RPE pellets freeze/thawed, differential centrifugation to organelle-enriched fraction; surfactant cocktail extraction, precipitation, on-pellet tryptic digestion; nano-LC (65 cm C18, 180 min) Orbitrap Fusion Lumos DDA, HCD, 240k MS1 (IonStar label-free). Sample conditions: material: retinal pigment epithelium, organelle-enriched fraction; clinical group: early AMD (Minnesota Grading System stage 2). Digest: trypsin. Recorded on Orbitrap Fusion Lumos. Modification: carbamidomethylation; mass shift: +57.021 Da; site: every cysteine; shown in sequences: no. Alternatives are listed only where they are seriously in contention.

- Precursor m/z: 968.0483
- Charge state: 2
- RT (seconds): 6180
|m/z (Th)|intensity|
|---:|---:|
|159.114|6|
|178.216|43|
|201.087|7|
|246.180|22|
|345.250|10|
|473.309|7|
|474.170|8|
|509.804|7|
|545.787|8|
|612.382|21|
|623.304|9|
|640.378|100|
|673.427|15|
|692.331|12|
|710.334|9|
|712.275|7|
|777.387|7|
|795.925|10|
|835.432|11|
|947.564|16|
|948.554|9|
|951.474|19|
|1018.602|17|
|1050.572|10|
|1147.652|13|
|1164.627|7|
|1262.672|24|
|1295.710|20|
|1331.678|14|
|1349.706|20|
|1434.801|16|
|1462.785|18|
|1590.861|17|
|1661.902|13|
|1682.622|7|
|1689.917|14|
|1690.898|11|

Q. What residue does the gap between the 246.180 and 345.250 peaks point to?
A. The observed gap, 99.070, agrees with the residue mass of valine (V), 99.068.

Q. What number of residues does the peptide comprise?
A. It has 18 residues.

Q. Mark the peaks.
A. 246.180: y2; 345.250: y3; 473.309: y4; 673.427: y6; 1295.710: y12; 640.378: b6; 947.564: b9; 1018.602: b10; 509.804: b10^2; 1147.652: b11; 1262.672: b12; 1349.706: b13; 1462.785: b14; 1590.861: b15; 795.925: b15^2; 1689.917: b16; 1331.678: b13-H2O; 612.382: a6; 1434.801: a14; 201.087: internal AE; 623.304: internal PPLAED

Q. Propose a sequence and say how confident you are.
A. RAELGLPPLAEDSIQVVK, 99%